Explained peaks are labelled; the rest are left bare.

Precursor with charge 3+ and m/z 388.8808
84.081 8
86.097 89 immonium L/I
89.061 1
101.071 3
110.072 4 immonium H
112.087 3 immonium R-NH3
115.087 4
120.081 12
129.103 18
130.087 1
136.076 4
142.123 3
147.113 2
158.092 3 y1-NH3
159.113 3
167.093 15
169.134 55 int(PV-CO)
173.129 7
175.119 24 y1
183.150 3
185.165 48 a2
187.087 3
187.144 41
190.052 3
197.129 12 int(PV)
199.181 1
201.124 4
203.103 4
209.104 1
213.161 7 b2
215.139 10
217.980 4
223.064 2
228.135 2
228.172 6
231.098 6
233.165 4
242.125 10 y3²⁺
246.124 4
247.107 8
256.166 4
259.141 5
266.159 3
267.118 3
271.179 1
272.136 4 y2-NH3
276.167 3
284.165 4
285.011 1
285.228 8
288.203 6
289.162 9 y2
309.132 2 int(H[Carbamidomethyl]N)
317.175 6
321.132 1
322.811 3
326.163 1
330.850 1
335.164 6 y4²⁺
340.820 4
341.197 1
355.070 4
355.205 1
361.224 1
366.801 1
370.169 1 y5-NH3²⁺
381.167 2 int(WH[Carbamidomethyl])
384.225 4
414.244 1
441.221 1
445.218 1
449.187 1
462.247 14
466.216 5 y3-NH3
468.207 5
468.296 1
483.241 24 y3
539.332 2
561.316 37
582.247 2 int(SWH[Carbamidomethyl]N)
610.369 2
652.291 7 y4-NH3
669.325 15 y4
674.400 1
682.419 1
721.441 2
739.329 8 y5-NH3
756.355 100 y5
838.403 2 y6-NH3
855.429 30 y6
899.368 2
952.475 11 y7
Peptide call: VLPVSWH[Carbamidomethyl]NR
Confidence in the match: 90%
Could also be: none close
Elemental formula: C53H81N17O13 | Matched intensity: 60% | Bonds covered: 7 of 8 | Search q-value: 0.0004 | Organism: Mus musculus

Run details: Taxon: Mus musculus. The sample: strain: C57BL/6; material: knee joint cartilage; health: osteoarthritis (anterior cruciate ligament transection). The digesting enzyme was trypsin. Source instrument: Q Exactive HF.